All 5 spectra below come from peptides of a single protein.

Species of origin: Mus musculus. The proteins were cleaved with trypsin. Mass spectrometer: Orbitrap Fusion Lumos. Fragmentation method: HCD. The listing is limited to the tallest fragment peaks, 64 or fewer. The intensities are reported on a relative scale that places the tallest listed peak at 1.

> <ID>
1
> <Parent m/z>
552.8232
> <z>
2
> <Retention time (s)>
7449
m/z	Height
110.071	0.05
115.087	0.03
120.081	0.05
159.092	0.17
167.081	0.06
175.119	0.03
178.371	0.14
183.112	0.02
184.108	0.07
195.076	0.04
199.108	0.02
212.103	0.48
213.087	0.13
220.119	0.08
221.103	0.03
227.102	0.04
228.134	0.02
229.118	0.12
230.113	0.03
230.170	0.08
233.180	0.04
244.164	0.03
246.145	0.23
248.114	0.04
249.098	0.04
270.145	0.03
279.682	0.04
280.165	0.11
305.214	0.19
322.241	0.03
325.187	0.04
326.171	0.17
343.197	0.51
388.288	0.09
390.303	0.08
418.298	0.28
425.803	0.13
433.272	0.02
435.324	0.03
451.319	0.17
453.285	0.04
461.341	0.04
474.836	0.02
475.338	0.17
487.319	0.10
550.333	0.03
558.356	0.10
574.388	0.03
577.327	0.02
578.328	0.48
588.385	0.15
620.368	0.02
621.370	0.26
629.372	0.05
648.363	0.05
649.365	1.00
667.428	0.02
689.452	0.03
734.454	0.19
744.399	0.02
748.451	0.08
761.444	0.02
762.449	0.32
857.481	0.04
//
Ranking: {"[TMTpro]-LC[Carbamidomethyl]AIPNL": 0.95}
Matched peaks: 246.145 -> y2; 343.197 -> y3; 418.298 -> b1; 578.328 -> b2; 649.365 -> b3; 762.449 -> b4; 228.134 -> y2-H2O; 229.118 -> y2-NH3; 325.187 -> y3-H2O; 326.171 -> y3-NH3; 390.303 -> a1; 550.333 -> a2; 621.370 -> a3; 734.454 -> a4; 184.108 -> int PN-CO; 212.103 -> int PN; 305.214 -> cleaved tag

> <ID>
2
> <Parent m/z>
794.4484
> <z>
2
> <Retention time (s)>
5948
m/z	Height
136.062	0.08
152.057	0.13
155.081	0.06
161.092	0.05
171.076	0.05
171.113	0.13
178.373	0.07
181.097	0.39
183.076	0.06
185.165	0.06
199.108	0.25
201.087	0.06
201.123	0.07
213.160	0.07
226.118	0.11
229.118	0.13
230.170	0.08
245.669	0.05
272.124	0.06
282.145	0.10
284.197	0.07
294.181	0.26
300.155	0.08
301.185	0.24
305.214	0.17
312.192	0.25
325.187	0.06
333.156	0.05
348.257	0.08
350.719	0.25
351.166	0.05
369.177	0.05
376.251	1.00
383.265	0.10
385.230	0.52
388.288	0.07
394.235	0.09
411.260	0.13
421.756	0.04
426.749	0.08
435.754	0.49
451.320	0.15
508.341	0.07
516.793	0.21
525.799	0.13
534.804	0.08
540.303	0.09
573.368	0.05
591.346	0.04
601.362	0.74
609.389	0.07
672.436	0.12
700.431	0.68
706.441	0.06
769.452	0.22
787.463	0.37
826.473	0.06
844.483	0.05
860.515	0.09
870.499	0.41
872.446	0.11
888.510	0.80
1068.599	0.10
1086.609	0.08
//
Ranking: {"[TMTpro]-APQVSTPTLVEAA": 0.99}
Matched peaks: 161.092 -> y2; 376.251 -> b1; 601.362 -> b3; 700.431 -> b4; 787.463 -> b5; 888.510 -> b6; 1086.609 -> b8; 272.124 -> y3-H2O; 769.452 -> b5-H2O; 870.499 -> b6-H2O; 1068.599 -> b8-H2O; 348.257 -> a1; 573.368 -> a3; 672.436 -> a4; 860.515 -> a6; 171.113 -> int TP-CO; 181.097 -> int TP-H2O; 183.076 -> int EA-H2O; 185.165 -> int LV-CO; 199.108 -> int TP; 201.087 -> int EA; 201.123 -> int VE-CO; 213.160 -> int LV; 226.118 -> int PQ; 229.118 -> int VE; 282.145 -> int TPT-H2O; 294.181 -> int PTL-H2O; 300.155 -> int TPT; 312.192 -> int PTL; 325.187 -> int PQV; 411.260 -> int PTLV; 540.303 -> int PTLVE; 305.214 -> cleaved tag

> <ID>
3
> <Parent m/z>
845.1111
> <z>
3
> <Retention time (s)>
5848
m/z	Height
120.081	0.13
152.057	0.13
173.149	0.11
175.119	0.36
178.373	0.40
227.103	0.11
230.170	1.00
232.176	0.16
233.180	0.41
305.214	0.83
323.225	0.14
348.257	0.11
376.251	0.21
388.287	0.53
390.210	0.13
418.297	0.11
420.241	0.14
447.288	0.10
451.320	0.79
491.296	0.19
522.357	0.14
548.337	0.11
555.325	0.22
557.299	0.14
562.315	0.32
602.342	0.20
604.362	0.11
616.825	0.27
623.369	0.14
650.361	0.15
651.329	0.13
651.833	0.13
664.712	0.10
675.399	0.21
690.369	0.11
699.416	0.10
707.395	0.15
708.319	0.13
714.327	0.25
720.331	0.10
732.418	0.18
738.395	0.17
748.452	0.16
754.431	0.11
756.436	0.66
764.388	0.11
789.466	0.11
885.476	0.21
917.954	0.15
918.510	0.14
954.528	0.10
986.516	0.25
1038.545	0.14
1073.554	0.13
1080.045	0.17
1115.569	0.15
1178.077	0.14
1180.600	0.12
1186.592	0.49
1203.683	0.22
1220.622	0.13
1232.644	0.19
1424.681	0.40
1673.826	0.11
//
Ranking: {"[TMTpro]-AADK[TMTpro]DTCFSTEGPNLVTR": 0.99}
Matched peaks: 175.119 -> y1; 699.416 -> y6; 756.436 -> y7; 885.476 -> y8; 986.516 -> y9; 1073.554 -> y10; 1220.622 -> y11; 1424.681 -> y13; 376.251 -> b1; 447.288 -> b2; 562.315 -> b3; 555.325 -> b5^2+; 917.954 -> b12^2+; 1080.045 -> b15^2+; 348.257 -> a1; 120.081 -> immonium F; 305.214 -> cleaved tag

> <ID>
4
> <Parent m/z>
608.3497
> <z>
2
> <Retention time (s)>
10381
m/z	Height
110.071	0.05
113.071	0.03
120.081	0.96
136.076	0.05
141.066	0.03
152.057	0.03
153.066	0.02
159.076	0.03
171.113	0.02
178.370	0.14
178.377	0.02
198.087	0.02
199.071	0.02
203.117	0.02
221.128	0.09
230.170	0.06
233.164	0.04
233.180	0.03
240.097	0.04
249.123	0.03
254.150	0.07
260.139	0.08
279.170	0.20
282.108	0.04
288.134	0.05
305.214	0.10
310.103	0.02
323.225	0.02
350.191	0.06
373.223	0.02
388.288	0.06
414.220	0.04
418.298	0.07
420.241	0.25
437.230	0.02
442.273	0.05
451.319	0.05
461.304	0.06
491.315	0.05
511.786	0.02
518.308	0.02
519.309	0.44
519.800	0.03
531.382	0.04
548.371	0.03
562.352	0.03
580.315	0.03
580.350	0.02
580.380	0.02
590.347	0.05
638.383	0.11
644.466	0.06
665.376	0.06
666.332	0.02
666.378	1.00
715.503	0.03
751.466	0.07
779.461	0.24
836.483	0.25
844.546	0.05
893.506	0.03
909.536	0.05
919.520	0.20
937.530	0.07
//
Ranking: {"[TMTpro]-DVFLGTFL": 0.98}
Matched peaks: 279.170 -> y2; 420.241 -> b1; 519.309 -> b2; 666.378 -> b3; 779.461 -> b4; 836.483 -> b5; 937.530 -> b6; 919.520 -> b6-H2O; 491.315 -> a2; 638.383 -> a3; 751.466 -> a4; 909.536 -> a6; 141.066 -> int GT-H2O; 159.076 -> int GT; 171.113 -> int LG; 221.128 -> int TF-CO; 249.123 -> int TF; 120.081 -> immonium F; 305.214 -> cleaved tag

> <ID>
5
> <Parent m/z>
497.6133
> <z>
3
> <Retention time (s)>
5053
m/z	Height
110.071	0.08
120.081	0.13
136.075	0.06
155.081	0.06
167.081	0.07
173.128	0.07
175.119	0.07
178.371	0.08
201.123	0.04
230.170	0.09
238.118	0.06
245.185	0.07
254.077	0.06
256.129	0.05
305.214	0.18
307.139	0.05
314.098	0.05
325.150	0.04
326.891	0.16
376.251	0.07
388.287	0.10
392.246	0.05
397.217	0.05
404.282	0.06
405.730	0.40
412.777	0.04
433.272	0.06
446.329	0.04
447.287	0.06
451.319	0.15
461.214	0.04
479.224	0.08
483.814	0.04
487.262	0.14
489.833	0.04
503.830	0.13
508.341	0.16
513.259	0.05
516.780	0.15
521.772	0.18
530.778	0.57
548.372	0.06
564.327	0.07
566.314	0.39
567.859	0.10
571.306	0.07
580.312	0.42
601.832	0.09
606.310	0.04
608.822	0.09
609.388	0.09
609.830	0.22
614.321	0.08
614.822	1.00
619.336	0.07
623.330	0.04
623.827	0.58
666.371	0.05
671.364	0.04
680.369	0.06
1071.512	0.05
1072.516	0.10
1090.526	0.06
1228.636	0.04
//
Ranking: {"[TMTpro]-RHPDYSVSLL": 0.99}
Matched peaks: 245.185 -> y2; 405.730 -> b4^2+; 487.262 -> b5^2+; 530.778 -> b6^2+; 580.312 -> b7^2+; 623.827 -> b8^2+; 680.369 -> b9^2+; 397.217 -> b4-NH3^2+; 521.772 -> b6-H2O^2+; 571.306 -> b7-H2O^2+; 1228.636 -> b8-H2O; 614.822 -> b8-H2O^2+; 671.364 -> b9-H2O^2+; 173.128 -> int SL-CO; 201.123 -> int SL; 110.071 -> immonium H; 136.075 -> immonium Y; 305.214 -> cleaved tag

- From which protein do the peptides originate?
  Albumin (Alb, P07724).

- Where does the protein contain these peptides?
  LCAIPNL (98-104), DVFLGTFL (348-355), RHPDYSVSLL (361-370), APQVSTPTLVEAA (439-451), AADKDTCFSTEGPNLVTR (585-602).

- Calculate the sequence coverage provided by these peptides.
  They cover 56 of 608 residues (9%).